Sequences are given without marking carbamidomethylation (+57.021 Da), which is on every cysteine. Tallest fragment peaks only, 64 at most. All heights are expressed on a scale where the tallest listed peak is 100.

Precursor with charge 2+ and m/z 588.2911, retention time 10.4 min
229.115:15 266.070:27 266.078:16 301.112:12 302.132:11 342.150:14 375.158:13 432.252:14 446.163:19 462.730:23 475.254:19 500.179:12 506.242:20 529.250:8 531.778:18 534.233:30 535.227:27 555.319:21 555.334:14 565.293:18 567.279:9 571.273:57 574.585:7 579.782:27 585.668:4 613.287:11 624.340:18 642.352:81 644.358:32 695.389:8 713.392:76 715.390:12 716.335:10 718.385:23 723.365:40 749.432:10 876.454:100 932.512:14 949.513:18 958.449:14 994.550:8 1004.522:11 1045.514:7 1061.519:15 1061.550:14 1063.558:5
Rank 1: NGQYASLSHAK (firm)
Mods: none | Calculated mass: 1174.5731 Da | Error: -4.6 ppm | Intensity explained: 46% | Cleavages seen: 7 of 10 | Precursor neutral mass: 1174.568 Da
Peak assignments:
229.115 15 n/a
266.070 27 n/a
266.078 16 n/a
301.112 12 n/a
302.132 11 n/a
342.150 14 n/a
375.158 13 n/a
432.252 14 n/a
446.163 19 b(4)-17
462.730 23 n/a
475.254 19 n/a
500.179 12 n/a
506.242 20 b(10)-18^2+
529.250 8 n/a
531.778 18 n/a
534.233 30 b(5)
535.227 27 n/a
555.319 21 y(5)
555.334 14 n/a
565.293 18 n/a
567.279 9 n/a
571.273 57 n/a
574.585 7 n/a
579.782 27 precursor-17^2+
585.668 4 n/a
613.287 11 n/a
624.340 18 y(6)-18
642.352 81 y(6)
644.358 32 n/a
695.389 8 y(7)-18
713.392 76 y(7)
715.390 12 n/a
716.335 10 b(7)-18
718.385 23 n/a
723.365 40 n/a
749.432 10 n/a
876.454 100 y(8)
932.512 14 n/a
949.513 18 n/a
958.449 14 b(9)
994.550 8 n/a
1004.522 11 y(9)
1045.514 7 n/a
1061.519 15 n/a
1061.550 14 y(10)
1063.558 5 n/a

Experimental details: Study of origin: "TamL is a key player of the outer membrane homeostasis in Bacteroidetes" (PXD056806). The biological material was derived from Flavobacterium johnsoniae. Sample details: medium: CYE medium. Cleavage enzyme: trypsin. Mass spectrometer: timsTOF Pro.